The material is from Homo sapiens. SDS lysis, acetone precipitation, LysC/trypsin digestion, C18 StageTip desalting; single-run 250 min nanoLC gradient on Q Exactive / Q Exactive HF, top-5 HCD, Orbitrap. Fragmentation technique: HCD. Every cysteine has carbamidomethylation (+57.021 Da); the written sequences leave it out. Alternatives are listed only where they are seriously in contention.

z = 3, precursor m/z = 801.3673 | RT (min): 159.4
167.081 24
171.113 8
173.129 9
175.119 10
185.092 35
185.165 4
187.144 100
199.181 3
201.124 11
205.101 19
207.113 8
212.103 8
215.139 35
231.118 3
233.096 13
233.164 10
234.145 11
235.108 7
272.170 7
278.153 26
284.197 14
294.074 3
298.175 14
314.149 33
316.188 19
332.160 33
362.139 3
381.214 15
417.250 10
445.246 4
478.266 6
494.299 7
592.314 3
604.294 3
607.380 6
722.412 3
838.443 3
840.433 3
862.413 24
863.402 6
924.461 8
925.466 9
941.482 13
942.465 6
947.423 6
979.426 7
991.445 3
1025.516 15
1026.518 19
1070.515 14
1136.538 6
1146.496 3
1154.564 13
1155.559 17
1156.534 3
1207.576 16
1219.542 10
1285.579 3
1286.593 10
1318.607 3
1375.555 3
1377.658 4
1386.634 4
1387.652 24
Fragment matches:
167.081 b2-H2O
185.092 b2
278.153 y2
314.149 b3-H2O
332.160 b3
417.250 a4
445.246 b4
478.266 y4
592.314 y5
604.294 y10++
840.433 y7
924.461 y8-NH3
925.466 y8-NH3 isotope
941.482 y8
947.423 y17-CH4SO++
979.426 y17++
1070.515 y9
1207.576 y10
1377.658 y12
ID: PSFLGM[Oxidation]ESCGIHETTFNSIMK
Confidence in the match: near certain
Formula: C103H160N26O34S3 | Calculated monoisotopic mass: 2401.0752 Da | Mass error: +2.0 ppm | Order not shown by the fragments: P1-S2, G5-C9, G10-I11, T15-F16, S18-I19, M20-K21